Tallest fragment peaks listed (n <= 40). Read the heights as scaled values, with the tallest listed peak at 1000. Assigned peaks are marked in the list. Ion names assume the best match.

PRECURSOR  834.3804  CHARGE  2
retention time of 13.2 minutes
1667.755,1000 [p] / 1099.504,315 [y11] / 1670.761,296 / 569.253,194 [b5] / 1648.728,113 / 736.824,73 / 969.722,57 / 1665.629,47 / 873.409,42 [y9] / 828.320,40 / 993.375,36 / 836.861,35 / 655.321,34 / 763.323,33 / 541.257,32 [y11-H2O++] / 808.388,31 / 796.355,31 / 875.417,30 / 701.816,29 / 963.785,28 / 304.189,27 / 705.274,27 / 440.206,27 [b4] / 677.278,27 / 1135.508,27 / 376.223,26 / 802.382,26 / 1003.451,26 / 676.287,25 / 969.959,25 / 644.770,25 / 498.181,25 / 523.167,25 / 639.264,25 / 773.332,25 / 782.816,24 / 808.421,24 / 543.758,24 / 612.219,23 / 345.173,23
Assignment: PVNEEPEPSEADAAGR - 55%
Precursor neutral mass: 1666.746 Da

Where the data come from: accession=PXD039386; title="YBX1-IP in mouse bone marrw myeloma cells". Taxon: Mus musculus. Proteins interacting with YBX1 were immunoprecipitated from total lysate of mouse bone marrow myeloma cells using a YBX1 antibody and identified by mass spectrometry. The sample: material: bone marrow myeloma cells; treatment: immunoprecipitation with anti-YBX1 antibody; extract: YBX1 immunoprecipitate, in-gel trypsin digest. Proteins were proteolysed with trypsin. Acquired on Q Exactive HF with CID.